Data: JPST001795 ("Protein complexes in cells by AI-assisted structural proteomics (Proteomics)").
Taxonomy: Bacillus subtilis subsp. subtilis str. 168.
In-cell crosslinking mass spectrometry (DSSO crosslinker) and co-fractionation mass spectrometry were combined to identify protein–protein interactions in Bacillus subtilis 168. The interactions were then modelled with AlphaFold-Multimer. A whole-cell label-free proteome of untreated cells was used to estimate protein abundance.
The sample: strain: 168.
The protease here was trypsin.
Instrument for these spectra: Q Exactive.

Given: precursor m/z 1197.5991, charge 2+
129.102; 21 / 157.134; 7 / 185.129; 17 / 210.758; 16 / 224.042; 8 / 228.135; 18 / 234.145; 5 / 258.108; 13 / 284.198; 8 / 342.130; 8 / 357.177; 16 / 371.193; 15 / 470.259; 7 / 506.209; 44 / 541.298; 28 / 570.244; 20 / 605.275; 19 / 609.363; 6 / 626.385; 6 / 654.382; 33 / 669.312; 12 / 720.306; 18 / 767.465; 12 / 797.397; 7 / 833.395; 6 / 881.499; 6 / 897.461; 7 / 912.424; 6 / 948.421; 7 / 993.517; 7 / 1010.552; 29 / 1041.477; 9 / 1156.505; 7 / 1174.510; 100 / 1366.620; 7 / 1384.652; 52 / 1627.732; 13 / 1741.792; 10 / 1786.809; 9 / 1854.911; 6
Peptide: ALVQEILNEPIPEDIDVKDED (very high, 99%)
Molecular formula: C104H168N24O40 | Matched intensity: 81% | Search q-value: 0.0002 | Neutral mass: 2393.184 Da | Order taken from the database: A1-L2, Q4-E5, P10-I11, P12-E13, K18-D21
Peak labels:
ion	m/z
a2	157.134
b2	185.129
internal-VQ	228.135
internal-QE	258.108
b3	284.198
internal-PED	342.130
internal-VQE	357.177
internal-QEI	371.193
internal-LVQE	470.259
y4	506.209
b5	541.298
internal-PEDID	570.244
y5	605.275
a6	626.385
b6	654.382
internal-PEDIDV	669.312
y6	720.306
b7	767.465
y7	833.395
b8	881.499
y8	948.421
b9-NH3	993.517
b9	1010.552
y10-H2O	1156.505
y10	1174.510
y12	1384.652
y14	1627.732